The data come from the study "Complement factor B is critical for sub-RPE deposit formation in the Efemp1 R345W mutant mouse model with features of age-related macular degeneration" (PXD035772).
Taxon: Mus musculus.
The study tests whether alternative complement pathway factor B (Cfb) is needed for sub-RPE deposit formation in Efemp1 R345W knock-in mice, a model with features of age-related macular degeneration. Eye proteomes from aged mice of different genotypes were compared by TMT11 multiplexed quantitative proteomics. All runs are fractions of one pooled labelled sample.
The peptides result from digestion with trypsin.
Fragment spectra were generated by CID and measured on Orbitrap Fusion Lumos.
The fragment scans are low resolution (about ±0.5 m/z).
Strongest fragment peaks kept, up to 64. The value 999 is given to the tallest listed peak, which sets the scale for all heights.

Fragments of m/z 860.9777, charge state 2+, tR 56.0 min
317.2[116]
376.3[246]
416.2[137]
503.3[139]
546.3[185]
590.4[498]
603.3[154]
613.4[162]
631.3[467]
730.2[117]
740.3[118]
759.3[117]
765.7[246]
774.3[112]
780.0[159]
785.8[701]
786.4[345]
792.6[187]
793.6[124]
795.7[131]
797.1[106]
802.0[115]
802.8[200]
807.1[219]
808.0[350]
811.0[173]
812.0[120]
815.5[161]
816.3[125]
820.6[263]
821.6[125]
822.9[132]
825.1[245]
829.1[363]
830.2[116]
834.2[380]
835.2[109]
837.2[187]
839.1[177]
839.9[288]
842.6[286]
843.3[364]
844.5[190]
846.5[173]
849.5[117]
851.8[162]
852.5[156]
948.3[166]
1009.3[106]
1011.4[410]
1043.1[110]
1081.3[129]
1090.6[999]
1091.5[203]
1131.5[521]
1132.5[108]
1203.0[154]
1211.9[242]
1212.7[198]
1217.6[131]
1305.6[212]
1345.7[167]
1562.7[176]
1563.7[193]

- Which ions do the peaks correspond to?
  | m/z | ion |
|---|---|
| 1090.6 | y8+ |
| 1131.5 | b9+ |
| 590.4 | y3+ |
| 631.3 | b4+ |
| 376.3 | y1+ |
| 1305.6 | y10+ |
| 1091.5 | y8+ M+1 |
| 792.6 | y5+ |
| 1345.7 | b11+ |
| 613.4 | b4-H2O+ |
| 851.8 | prec-H2O++ |
| 815.5 | b6+ |
| 603.3 | a4+ |
| 503.3 | b3+ |
| 416.2 | b2+ |
| 793.6 | y5+ M+1 |
| 317.2 | b1+ |
| 1132.5 | b9+ M+1 |

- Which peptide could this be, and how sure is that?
  [+229.1629]-SVSQPSNSDTIK[+229.1629]
Confidence: secure